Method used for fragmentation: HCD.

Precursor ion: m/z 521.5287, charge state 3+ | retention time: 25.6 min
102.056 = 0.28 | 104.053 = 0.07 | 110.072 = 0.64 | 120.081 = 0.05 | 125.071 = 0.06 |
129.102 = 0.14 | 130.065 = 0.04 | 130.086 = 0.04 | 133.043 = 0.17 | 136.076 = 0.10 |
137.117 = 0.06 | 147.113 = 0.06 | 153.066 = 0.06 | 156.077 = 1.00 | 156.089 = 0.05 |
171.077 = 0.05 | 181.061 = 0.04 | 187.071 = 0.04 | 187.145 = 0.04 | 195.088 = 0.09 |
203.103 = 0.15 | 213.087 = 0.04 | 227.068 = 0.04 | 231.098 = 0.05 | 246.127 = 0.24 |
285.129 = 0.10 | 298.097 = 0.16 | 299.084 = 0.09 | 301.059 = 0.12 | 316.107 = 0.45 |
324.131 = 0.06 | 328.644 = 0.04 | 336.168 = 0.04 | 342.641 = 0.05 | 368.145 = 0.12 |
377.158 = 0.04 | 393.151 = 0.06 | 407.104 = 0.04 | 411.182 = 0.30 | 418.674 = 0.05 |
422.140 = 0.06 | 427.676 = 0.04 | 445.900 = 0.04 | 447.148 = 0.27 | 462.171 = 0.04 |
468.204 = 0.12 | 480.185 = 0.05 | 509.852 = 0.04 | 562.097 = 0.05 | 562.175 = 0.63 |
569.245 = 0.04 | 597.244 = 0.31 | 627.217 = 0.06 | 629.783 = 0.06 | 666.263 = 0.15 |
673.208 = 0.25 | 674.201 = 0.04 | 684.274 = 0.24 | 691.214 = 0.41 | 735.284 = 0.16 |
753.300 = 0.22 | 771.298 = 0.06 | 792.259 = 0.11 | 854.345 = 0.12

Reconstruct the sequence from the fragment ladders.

Neutral mass 1561.564 Da (precursor m/z 521.5287, 3+).

y ladder as read from the C-terminus, with water plus a proton (19.018) as the base:
y1 156.077: +137.059 = H
y2 316.107: +160.030 = C(+57.02)
y3 447.148: +131.041 = M
y4 562.175: +115.027 = D
y5 691.214: +129.039 = E
y6 792.259: +101.045 = T
MH+ minus the last y ion: 770.31 = an unresolved gap

Reading the b ions from the N-terminus, with a proton (1.007) as the start:
b(n) 411.182: +410.175 = an unresolved gap
b(n) 468.204: +57.022 = G
b(n) 597.244: +129.040 = E
b(n) 684.274: +87.030 = S
b(n) 771.298: +87.024 = S

Sequence with mass gaps: <410.175>GESSTEDMC[Carbamidomethyl]H.

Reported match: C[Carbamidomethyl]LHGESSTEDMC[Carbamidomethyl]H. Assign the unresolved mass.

Gap 410.175 -> C[Carbamidomethyl]LH (410.174)
The whole peptide comes to 1561.560 Da, against 1561.564 measured.

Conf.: 0.99
Ions assigned: Imm-E 102.056; Imm-M 104.053; Imm-H 110.072; a1 133.043; y1 156.077; int. GE 187.071; int. HG 195.088; int. TE-28 203.103; int. TE-18 213.087; int. TE 231.098; a2 246.127; y2-18 298.097; y2 316.107; int. HGE 324.131; b6^2 342.641; b7-18^2 377.158; int. DMC[Carbamidomethyl] 407.104; b3 411.182; b8-18^2 427.676; y3 447.148; b4 468.204; y4 562.175; a5 569.245; b5 597.244; b6-18 666.263; y5-18 673.208; b6 684.274; y5 691.214; b7-18 753.300; b7 771.298; y6 792.259; b8-18 854.345